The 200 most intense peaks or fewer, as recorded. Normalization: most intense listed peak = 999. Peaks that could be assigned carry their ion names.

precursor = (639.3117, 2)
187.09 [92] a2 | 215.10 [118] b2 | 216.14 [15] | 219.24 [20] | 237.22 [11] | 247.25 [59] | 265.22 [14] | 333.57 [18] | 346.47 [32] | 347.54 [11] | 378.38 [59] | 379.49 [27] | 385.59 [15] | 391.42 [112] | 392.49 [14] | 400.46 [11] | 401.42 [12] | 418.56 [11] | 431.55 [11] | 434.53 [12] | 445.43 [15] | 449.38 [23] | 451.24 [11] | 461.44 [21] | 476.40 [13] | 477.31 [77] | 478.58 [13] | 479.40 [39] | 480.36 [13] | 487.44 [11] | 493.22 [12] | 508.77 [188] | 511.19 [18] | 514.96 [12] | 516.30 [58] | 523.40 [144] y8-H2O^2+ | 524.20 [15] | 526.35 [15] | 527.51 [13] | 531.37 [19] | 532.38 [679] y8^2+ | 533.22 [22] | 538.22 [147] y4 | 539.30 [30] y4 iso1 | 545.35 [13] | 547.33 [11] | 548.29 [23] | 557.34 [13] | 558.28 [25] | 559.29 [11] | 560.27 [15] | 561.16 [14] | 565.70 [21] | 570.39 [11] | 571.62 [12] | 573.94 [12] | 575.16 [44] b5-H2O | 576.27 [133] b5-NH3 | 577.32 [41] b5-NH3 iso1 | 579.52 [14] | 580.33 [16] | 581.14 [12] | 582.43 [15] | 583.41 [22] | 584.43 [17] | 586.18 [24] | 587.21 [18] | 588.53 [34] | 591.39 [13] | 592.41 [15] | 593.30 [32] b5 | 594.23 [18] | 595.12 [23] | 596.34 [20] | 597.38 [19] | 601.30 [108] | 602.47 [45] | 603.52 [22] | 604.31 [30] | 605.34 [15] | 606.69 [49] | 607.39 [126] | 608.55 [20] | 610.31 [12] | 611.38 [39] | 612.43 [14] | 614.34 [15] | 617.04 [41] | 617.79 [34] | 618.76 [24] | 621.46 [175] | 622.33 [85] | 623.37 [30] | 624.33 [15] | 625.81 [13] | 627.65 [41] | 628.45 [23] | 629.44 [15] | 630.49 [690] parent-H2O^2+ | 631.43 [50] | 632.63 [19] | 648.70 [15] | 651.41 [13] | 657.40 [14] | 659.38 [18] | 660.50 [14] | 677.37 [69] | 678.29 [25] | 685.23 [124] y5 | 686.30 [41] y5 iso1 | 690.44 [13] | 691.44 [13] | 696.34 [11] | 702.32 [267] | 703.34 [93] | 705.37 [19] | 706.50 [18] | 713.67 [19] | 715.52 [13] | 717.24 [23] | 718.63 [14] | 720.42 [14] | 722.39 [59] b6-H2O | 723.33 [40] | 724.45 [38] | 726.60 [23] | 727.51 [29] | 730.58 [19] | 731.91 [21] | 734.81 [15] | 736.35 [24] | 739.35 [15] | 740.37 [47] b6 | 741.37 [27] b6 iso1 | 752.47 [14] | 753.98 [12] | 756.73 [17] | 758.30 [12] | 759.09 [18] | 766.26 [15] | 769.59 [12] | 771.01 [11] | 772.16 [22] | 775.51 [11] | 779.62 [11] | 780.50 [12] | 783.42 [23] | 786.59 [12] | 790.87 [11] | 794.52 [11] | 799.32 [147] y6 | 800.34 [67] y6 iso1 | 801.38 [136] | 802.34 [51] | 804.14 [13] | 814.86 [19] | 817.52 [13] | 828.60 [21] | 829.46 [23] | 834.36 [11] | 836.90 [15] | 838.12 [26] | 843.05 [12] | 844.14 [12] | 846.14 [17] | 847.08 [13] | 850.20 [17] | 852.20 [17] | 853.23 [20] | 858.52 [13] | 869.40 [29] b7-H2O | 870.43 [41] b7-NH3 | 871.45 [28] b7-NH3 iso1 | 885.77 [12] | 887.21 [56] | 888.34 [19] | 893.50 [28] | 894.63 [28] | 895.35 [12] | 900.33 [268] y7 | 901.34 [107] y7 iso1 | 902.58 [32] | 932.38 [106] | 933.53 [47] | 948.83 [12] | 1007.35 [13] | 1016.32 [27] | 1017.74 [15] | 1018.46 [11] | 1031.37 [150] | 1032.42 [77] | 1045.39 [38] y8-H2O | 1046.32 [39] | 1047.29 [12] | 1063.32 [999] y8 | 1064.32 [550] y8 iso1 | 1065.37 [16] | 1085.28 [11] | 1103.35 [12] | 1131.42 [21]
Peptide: TIYTNFFSER (0.99)
Error: +0.0 ppm
Cleavages seen: 5 of 9
Protein's organism: Bemisia tabaci

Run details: The sample originates from Bemisia tabaci. Recorded for this sample: material: whole adult insects; medium: cotton seedlings. The enzyme used for digestion was trypsin. Measured on LTQ Orbitrap Velos. MS2 resolution: low (0.5 m/z tolerance).